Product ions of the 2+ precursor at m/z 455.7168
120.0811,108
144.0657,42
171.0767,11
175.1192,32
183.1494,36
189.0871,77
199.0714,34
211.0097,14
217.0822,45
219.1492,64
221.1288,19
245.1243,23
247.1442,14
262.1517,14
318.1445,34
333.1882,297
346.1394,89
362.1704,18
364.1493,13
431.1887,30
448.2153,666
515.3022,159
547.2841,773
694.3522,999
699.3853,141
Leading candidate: DTFVN[Deamidated]ASR
P(correct): 99%
Chemical formula: C38H59N11O15
Calculated mass: 909.4192 Da
Precursor mass error: -0.2 ppm
Bonds covered: 6 of 7
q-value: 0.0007
Residues whose order the peaks leave open: D1-T2
Peak assignments:
120.0811,108 immonium F
144.0657,42 unassigned
171.0767,11 unassigned
175.1192,32 y(1)
183.1494,36 unassigned
189.0871,77 a(2)
199.0714,34 b(2)-H2O
211.0097,14 unassigned
217.0822,45 b(2)
219.1492,64 FV-CO internal
221.1288,19 unassigned
245.1243,23 y(2)-NH3
247.1442,14 FV internal
262.1517,14 y(2)
318.1445,34 unassigned
333.1882,297 y(3)
346.1394,89 b(3)-H2O
362.1704,18 FVN[Deamidated] internal
364.1493,13 b(3)
431.1887,30 y(4)-NH3
448.2153,666 y(4)
515.3022,159 unassigned
547.2841,773 y(5)
694.3522,999 y(6)
699.3853,141 unassigned

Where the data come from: Organism: Homo sapiens. The sample: clinical group: ovarian cancer metastasis; extract: ECM enrichment, urea solubilization, trypsin digest. Proteolysis was carried out with trypsin. For these measurements the instrument was Q Exactive.